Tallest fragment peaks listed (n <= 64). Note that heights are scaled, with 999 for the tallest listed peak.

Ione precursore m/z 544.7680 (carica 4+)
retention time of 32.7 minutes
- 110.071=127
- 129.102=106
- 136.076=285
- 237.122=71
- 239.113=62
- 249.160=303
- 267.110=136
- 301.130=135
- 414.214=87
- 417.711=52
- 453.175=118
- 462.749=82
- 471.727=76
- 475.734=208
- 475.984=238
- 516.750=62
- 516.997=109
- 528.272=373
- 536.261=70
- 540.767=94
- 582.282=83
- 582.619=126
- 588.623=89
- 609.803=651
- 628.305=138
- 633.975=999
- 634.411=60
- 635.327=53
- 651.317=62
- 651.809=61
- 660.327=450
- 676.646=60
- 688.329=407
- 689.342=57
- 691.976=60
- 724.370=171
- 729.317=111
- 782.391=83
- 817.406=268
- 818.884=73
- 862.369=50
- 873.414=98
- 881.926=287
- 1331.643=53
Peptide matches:
1. LYHEADKTYMLREYTSR | very strong
Theoretical neutral mass: 2175.0419 Da; Precursor error: +0.5 ppm; Share of listed intensity explained: 78%; Cleavages seen: 9 of 16; Organism: Homo sapiens; Neutral mass: 2175.043 Da; Order not shown by the fragments: A5-D6, L11-R17
Fragment matches: 462.749 is y7 2+ | 528.272 is y8 2+ | 609.803 is y9 2+ | 660.327 is y10 2+ | 724.370 is y11 2+ | 817.406 is y13 2+ | 881.926 is y14 2+ | 633.975 is y15 3+ | 475.734 is y15 4+ | 688.329 is y16 3+ | 414.214 is b3 | 729.317 is b6 | 651.317 is y10-H2O 2+ | 651.809 is y10-NH3 2+ | 873.414 is y14-NH3 2+ | 249.160 is a2 | 239.113 is internal HE-CO | 267.110 is internal HE | 301.130 is internal YH | 453.175 is internal HEAD | 110.071 is imm(H) | 136.076 is imm(Y) | 475.984 is y15 4+ isotope

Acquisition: The biological source of the sample is Homo sapiens. Conditions of this sample: strain: HAP1; material: cells; genotype: ADO knockout, transfected with JUNB-FLAG plasmid; health: chronic myelogenous leukemia derived cell line; treatment: non-targeting control siRNA; dose: 25 nM siRNA; medium: IMDM; extract: JUNB-FLAG immunoprecipitation (Flag-Trap), Arg-C digest. Recorded with HCD fragmentation (instrument: Orbitrap Eclipse).